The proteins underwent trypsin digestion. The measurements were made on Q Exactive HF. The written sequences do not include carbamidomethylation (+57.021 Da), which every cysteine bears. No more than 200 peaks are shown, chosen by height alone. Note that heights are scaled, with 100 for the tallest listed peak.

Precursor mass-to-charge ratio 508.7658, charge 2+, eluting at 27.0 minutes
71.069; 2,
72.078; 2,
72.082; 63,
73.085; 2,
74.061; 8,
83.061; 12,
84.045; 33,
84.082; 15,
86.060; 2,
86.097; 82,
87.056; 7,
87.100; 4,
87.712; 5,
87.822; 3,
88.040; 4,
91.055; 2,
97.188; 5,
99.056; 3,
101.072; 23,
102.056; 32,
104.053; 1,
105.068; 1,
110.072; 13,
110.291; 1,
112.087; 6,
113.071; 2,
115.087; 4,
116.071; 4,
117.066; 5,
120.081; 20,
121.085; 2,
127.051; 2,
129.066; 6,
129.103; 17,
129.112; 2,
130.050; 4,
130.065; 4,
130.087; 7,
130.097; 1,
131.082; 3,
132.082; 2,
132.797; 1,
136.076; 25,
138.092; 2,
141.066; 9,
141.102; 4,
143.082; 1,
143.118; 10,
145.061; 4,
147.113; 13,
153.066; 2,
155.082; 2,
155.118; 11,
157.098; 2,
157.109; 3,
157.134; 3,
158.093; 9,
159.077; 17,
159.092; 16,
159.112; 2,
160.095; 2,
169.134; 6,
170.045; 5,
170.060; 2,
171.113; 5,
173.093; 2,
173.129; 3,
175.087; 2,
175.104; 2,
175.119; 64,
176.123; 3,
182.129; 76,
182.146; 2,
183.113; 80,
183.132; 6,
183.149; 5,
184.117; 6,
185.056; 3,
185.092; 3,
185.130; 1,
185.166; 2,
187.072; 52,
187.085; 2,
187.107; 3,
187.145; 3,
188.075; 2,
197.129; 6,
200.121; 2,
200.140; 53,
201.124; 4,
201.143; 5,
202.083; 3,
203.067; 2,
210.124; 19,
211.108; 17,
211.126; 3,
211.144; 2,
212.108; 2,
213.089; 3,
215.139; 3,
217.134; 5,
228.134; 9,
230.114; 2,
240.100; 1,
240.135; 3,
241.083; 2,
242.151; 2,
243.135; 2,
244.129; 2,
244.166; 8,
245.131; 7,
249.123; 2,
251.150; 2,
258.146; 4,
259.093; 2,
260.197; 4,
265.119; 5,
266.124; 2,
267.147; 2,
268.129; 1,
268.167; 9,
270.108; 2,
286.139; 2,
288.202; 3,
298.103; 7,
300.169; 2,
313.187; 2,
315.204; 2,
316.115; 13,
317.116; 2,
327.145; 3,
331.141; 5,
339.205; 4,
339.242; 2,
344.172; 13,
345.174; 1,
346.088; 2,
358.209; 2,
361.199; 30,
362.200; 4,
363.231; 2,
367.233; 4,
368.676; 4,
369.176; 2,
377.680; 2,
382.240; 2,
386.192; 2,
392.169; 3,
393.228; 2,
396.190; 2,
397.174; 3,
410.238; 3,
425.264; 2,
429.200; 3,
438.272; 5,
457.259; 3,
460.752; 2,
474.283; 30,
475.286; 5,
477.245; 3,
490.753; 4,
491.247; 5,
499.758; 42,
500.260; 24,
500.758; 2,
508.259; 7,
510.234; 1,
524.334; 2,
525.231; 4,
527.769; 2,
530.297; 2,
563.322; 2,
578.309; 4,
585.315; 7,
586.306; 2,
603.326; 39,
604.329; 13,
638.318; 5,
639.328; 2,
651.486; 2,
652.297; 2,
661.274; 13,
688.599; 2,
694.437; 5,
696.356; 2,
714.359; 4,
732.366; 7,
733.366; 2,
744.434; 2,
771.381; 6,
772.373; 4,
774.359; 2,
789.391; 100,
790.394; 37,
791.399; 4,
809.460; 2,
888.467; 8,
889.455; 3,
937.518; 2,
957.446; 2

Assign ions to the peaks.
72.082 → imm(V)
73.085 → imm(V) M+1
84.045 → imm(E-H2O)
86.097 → imm(L/I)
87.100 → imm(L/I) M+1
101.072 → a1
102.056 → imm(E)
112.087 → imm(R-NH3)
129.103 → VG-CO internal
129.112 → imm(R)
157.098 → VG internal
157.109 → y1-H2O
158.093 → y1-NH3
159.077 → GE-CO internal
159.092 → imm(W)
160.095 → imm(W) M+1
175.119 → y1
176.123 → y1 M+1
187.072 → GE internal
200.140 → a2
201.143 → a2 M+1
210.124 → b2-H2O
211.108 → b2-NH3
211.126 → b2-H2O M+1
215.139 → EL-CO internal
228.134 → b2
241.083 → EE-H2O internal
243.135 → EL internal
259.093 → EE internal
267.147 → b3-H2O
268.129 → b3-NH3
286.139 → VGE internal
298.103 → GEE-H2O internal
300.169 → LW internal
316.115 → GEE internal
317.116 → GEE internal M+1
344.172 → y2-NH3
345.174 → y2-NH3 M+1
361.199 → y2
362.200 → y2 M+1
386.192 → y6-H2O²⁺
396.190 → b4-H2O
397.174 → b4-NH3
429.200 → GEEL internal
457.259 → y3-NH3
474.283 → y3
475.286 → y3 M+1
499.758 → precursor-H2O²⁺
500.260 → precursor-H2O²⁺ M+1
500.758 → precursor-H2O²⁺ M+2
525.231 → b5-H2O
585.315 → y4-H2O
586.306 → y4-NH3
603.326 → y4
604.329 → y4 M+1
638.318 → b6-H2O
714.359 → y5-H2O
732.366 → y5
733.366 → y5 M+1
771.381 → y6-H2O
789.391 → y6
790.394 → y6 M+1
791.399 → y6 M+2
888.467 → y7

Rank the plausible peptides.
QVGEELWR
P(correct): 99%
Could also be: none

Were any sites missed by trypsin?
Zero.

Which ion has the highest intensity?
m/z 789.391 is y6: the last 6 residues (GEELWR), charge 1+.

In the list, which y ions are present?
y1, y2, y3, y4, y5, y6 and y7.